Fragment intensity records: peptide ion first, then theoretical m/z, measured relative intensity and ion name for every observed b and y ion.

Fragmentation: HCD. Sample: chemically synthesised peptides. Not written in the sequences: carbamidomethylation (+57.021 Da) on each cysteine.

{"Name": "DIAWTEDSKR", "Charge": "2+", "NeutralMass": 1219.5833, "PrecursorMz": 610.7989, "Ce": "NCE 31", "mass": [175.119,229.118,300.155,368.185,390.246,461.225,486.235,496.743,505.273,553.285,587.282,634.315,735.363,921.442,992.480], "rel": [119,484,279,44,131,229,42,406,80,20,13,242,999,568,598], "ion": ["y1","b2","b3","y6 2+","y3","y7 2+","b4","y8 2+","y4","y9 2+","b5","y5","y6","y7","y8"]}

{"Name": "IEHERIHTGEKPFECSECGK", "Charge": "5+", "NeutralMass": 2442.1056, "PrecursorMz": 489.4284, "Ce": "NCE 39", "mass": [147.113,182.586,204.134,243.134,333.172,364.165,380.193,458.243,493.208,537.278,568.622,580.240,601.799,665.337,665.847,740.270,778.421,869.313,915.480,1113.434,1202.591], "rel": [463,38,751,109,52,999,100,122,229,102,43,233,259,141,100,145,63,52,67,62,77], "ion": ["y1","y3 2+","y2","b2","b5 2+","y3","b3","b7 2+","y4","b9 2+","b14 3+","y5","b10 2+","b5","b11 2+","y6","b6","y7","b7","y9","b10"]}

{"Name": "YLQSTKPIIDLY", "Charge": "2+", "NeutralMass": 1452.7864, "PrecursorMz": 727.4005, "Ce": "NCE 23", "mass": [182.081,277.155,295.165,405.213,410.192,466.266,492.245,522.808,523.276,580.322,589.327,593.293,636.360,636.864,645.869,721.388,733.413,818.441,861.508,931.525,962.556,1044.609,1049.588,1159.636,1177.646,1272.720,1290.730], "rel": [211,260,385,233,117,10,58,23,60,999,199,71,48,440,33,73,124,7,84,132,81,290,281,700,185,131,13], "ion": ["y1","b2","y2","b3","y3","b8 2+","b4","b9 2+","y4","b10 2+","y10 2+","b5","y5","b11 2+","y11 2+","b6","y6","b7","y7","b8","y8","b9","y9","b10","y10","b11","y11"]}

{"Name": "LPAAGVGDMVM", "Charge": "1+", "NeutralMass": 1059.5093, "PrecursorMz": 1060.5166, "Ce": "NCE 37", "mass": [150.058,211.144,249.127,282.181,353.218,410.240,509.308,681.357,812.397], "rel": [54,999,126,949,481,630,283,553,97], "ion": ["y1","b2","y2","b3","b4","b5","b6","b8","b9"]}

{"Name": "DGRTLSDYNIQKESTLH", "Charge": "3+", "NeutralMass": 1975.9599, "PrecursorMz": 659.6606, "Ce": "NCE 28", "mass": [156.077,269.161,329.157,357.693,370.208,373.177,421.722,430.204,454.709,457.241,478.264,511.731,535.285,543.289,568.273,586.283,616.817,630.321,632.302,696.349,714.378,717.847,745.348,760.871,774.389,804.387,824.912,842.437,854.910,902.963,908.411,911.453,955.521,1022.454,1069.564,1135.538,1263.596], "rel": [999,84,35,43,39,34,37,17,46,115,86,134,43,60,131,246,188,76,21,27,285,25,483,77,19,36,25,207,50,50,236,104,61,488,26,183,172], "ion": ["y1","y2","b3","y6 2+","y3","b7 2+","y7 2+","b4","b8 2+","y4","y8 2+","b9 2+","y9 2+","b5","b10 2+","y5","y10 2+","b6","b11 2+","b12 2+","y6","y12 2+","b7","b13 2+","y13 2+","b14 2+","y14 2+","y7","b15 2+","y15 2+","b8","b16 2+","y8","b9","y9","b10","b11"]}

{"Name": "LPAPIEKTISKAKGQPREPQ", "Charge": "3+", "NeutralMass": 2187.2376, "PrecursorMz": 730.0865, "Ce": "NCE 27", "mass": [147.076,211.144,244.129,282.181,505.773,589.861,613.336,626.326,689.427,720.402,754.384,781.967,784.449,811.406,848.971,905.513,939.501,954.039,989.558,1010.538,1038.084], "rel": [599,564,194,311,163,88,84,261,239,253,78,74,168,421,158,82,143,999,723,108,263], "ion": ["y1","b2","y2","b3","y9 2+","b11 2+","y11 2+","y5","b13 2+","y13 2+","y6","b15 2+","y14 2+","y7","y15 2+","y16 2+","y8","y17 2+","y18 2+","y9","y19 2+"]}

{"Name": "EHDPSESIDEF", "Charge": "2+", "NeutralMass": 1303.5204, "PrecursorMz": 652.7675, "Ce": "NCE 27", "mass": [166.086,267.109,295.129,348.135,382.136,391.651,410.156,448.193,479.188,505.707,523.240,566.221,570.228,610.272,695.263,739.314,782.295,895.379,923.399,1010.406,1139.449], "rel": [999,153,148,6,443,86,161,40,34,230,27,136,44,24,486,9,680,483,15,756,509], "ion": ["y1","b2","y2","b6 2+","b3","b7 2+","y3","b8 2+","b4","b9 2+","y4","b5","b10 2+","y5","b6","y6","b7","b8","y8","b9","b10"]}

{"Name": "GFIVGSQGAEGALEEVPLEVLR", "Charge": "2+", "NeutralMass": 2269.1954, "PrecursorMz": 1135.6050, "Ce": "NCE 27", "mass": [175.119,205.097,288.203,318.181,387.271,417.250,474.271,516.314,561.303,689.362,726.451,746.383,817.420,825.519,927.484,946.463,954.562,977.018,1003.484,1074.521,1083.604,1187.605,1196.688,1267.726,1316.648,1324.747,1445.691,1453.790,1524.827,1544.759,1581.848,1709.907,1853.960], "rel": [98,26,87,241,109,77,42,62,24,80,999,28,73,171,28,87,143,43,29,70,181,49,155,61,26,205,31,95,37,53,133,32,39], "ion": ["y1","b2","y2","b3","y3","b4","b5","y4","b6","b7","y6","b8","b9","y7","y18 2+","b10","y8","y19 2+","b11","b12","y9","b13","y10","y11","b14","y12","b15","y13","y14","b16","y15","y16","y18"]}

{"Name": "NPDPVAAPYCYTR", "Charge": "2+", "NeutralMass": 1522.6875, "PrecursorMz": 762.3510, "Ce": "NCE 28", "mass": [175.119,212.103,276.167,327.130,424.183,430.192,439.230,465.711,501.229,523.251,594.288,599.290,656.803,665.325,705.330,762.378,859.377,930.414,1001.451,1100.519,1197.572,1312.599], "rel": [35,435,12,181,48,35,16,16,3,51,62,268,17,53,77,397,767,415,532,114,999,105], "ion": ["y1","b2","y2","b3","b4","y6 2+","y3","y7 2+","y8 2+","b5","b6","y10 2+","y11 2+","b7","y12 2+","b8","y6","y7","y8","y9","y10","y11"]}

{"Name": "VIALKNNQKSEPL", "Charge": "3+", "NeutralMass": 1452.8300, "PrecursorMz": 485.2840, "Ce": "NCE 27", "mass": [132.102,213.160,229.155,284.197,358.197,397.281,445.229,505.311,529.285,548.827,573.324,585.828,613.349,621.346,639.419,661.875,677.888,753.462,815.426,881.520,929.469,1057.564,1170.648], "rel": [19,309,736,41,11,5,5,2,146,7,33,105,114,999,2,18,185,1,15,3,48,17,1], "ion": ["y1","b2","y2","b3","y3","b4","y4","b9 2+","y9 2+","b10 2+","y5","y10 2+","b11 2+","y11 2+","b6","b12 2+","y12 2+","b7","y7","b8","y8","y9","y10"]}